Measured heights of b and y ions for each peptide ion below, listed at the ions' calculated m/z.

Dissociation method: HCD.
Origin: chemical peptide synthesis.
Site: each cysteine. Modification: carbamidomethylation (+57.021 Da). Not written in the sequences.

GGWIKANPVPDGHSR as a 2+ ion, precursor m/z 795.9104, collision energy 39
add_peak(175.119, 20) y1
add_peak(262.151, 9) y2
add_peak(301.130, 91) b3
add_peak(399.210, 4) y3
add_peak(414.214, 8) b4
add_peak(456.231, 100) y4
add_peak(613.346, 14) b6
add_peak(668.311, 49) y6
add_peak(864.432, 64) y8
add_peak(978.475, 34) y9
add_peak(1049.512, 43) y10
add_peak(1177.607, 21) y11

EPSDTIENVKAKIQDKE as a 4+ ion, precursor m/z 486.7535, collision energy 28
add_peak(148.060, 21) y1
add_peak(227.103, 2) b2
add_peak(276.155, 10) y2
add_peak(316.666, 4) y5(2+)
add_peak(353.545, 2) y9(3+)
add_peak(380.714, 2) y6(2+)
add_peak(391.182, 5) y3
add_peak(391.559, 6) y10(3+)
add_peak(416.232, 6) y7(2+)
add_peak(434.574, 36) y11(3+)
add_peak(438.230, 2) b12(3+)
add_peak(472.268, 73) y12(3+)
add_peak(480.280, 16) y8(2+)
add_peak(505.951, 88) y13(3+)
add_peak(519.241, 5) y4
add_peak(529.814, 6) y9(2+)
add_peak(544.293, 43) y14(3+)
add_peak(573.304, 69) y15(3+)
add_peak(586.835, 31) y10(2+)
add_peak(599.651, 2) b16(3+)
add_peak(605.655, 8) y16(3+)
add_peak(632.325, 10) y5
add_peak(651.357, 100) y11(2+)
add_peak(707.899, 34) y12(2+)
add_peak(713.383, 2) b13(2+)
add_peak(758.422, 36) y13(2+)
add_peak(760.420, 2) y6
add_peak(815.936, 4) y14(2+)
add_peak(831.457, 4) y7
add_peak(859.452, 1) y15(2+)
add_peak(959.552, 4) y8

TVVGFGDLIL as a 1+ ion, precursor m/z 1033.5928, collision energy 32
add_peak(201.123, 100) b2
add_peak(245.186, 19) y2
add_peak(300.192, 39) b3
add_peak(357.213, 41) b4
add_peak(504.282, 23) b5
add_peak(561.303, 33) b6
add_peak(676.330, 53) b7
add_peak(789.414, 26) b8

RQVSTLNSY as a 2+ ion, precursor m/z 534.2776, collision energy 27
add_peak(182.081, 46) y1
add_peak(269.113, 68) y2
add_peak(285.167, 3) b2
add_peak(343.203, 4) b6(2+)
add_peak(383.156, 8) y3
add_peak(384.235, 17) b3
add_peak(400.225, 5) b7(2+)
add_peak(443.741, 27) b8(2+)
add_peak(471.267, 11) b4
add_peak(496.240, 2) y4
add_peak(572.315, 37) b5
add_peak(597.288, 1) y5
add_peak(685.399, 87) b6
add_peak(799.442, 100) b7
add_peak(886.474, 40) b8

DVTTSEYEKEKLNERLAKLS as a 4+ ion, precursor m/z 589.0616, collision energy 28
add_peak(106.050, 2) y1
add_peak(215.103, 17) b2
add_peak(219.134, 2) y2
add_peak(316.150, 3) b3
add_peak(574.325, 2) y14(3+)
add_peak(586.362, 1) y10(2+)
add_peak(617.339, 2) y15(3+)
add_peak(646.349, 18) y16(3+)
add_peak(680.032, 23) y17(3+)
add_peak(713.715, 100) y18(3+)
add_peak(714.930, 1) y12(2+)
add_peak(750.065, 2) b19(3+)
add_peak(779.452, 1) y13(2+)
add_peak(860.983, 2) y14(2+)
add_peak(969.021, 4) y16(2+)

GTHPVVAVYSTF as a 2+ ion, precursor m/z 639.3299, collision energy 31
add_peak(166.086, 40) y1
add_peak(267.134, 59) y2
add_peak(296.135, 19) b3
add_peak(331.685, 4) b7(2+)
add_peak(354.166, 5) y3
add_peak(381.219, 11) b8(2+)
add_peak(462.751, 4) b9(2+)
add_peak(492.257, 11) b5
add_peak(506.267, 3) b10(2+)
add_peak(517.229, 4) y4
add_peak(591.325, 21) b6
add_peak(662.362, 53) b7
add_peak(761.430, 100) b8
add_peak(924.494, 36) b9
add_peak(1011.526, 17) b10
add_peak(1112.573, 3) b11

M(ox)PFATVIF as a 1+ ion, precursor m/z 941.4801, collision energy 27
add_peak(245.095, 27) b2
add_peak(279.170, 9) y2
add_peak(392.164, 61) b3
add_peak(463.201, 73) b4
add_peak(564.249, 59) b5
add_peak(663.317, 100) b6
add_peak(776.401, 71) b7

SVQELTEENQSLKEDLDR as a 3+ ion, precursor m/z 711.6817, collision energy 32
add_peak(175.119, 42) y1
add_peak(187.108, 35) b2
add_peak(290.146, 8) y2
add_peak(315.166, 24) b3
add_peak(388.201, 4) y6(2+)
add_peak(403.230, 28) y3
add_peak(444.209, 20) b4
add_peak(444.743, 2) y7(2+)
add_peak(488.259, 4) y8(2+)
add_peak(518.257, 20) y4
add_peak(552.288, 4) y9(2+)
add_peak(557.293, 3) b5
add_peak(609.310, 23) y10(2+)
add_peak(647.299, 33) y5
add_peak(658.341, 2) b6
add_peak(673.831, 35) y11(2+)
add_peak(738.352, 47) y12(2+)
add_peak(775.394, 28) y6
add_peak(787.383, 2) b7
add_peak(788.876, 100) y13(2+)
add_peak(845.418, 55) y14(2+)
add_peak(888.479, 14) y7
add_peak(909.939, 46) y15(2+)
add_peak(973.969, 18) y16(2+)
add_peak(975.511, 32) y8
add_peak(1023.503, 1) y17(2+)
add_peak(1103.569, 10) y9
add_peak(1217.612, 15) y10
add_peak(1346.655, 7) y11
add_peak(1475.697, 4) y12
add_peak(1576.745, 3) y13
add_peak(1689.829, 1) y14

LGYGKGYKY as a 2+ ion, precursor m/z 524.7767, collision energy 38
add_peak(171.113, 45) b2
add_peak(182.081, 80) y1
add_peak(310.176, 63) y2
add_peak(329.682, 4) y5(2+)
add_peak(334.176, 6) b3
add_peak(358.192, 16) y6(2+)
add_peak(391.198, 9) b4
add_peak(439.724, 23) y7(2+)
add_peak(468.235, 30) y8(2+)
add_peak(473.239, 10) y3
add_peak(519.293, 8) b5
add_peak(530.261, 42) y4
add_peak(576.314, 15) b6
add_peak(658.356, 26) y5
add_peak(715.377, 100) y6
add_peak(739.377, 18) b7
add_peak(867.472, 5) b8
add_peak(878.441, 35) y7
add_peak(935.462, 98) y8

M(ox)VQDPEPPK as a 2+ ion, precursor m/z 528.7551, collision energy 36
add_peak(147.113, 4) y1
add_peak(244.166, 22) y2
add_peak(247.111, 8) b2
add_peak(284.160, 1) y5(2+)
add_peak(341.218, 100) y3
add_peak(375.170, 6) b3
add_peak(470.261, 1) y4
add_peak(490.197, 5) b4
add_peak(567.314, 27) y5
add_peak(682.341, 8) y6
add_peak(716.292, 1) b6
add_peak(810.399, 11) y7
add_peak(909.468, 3) y8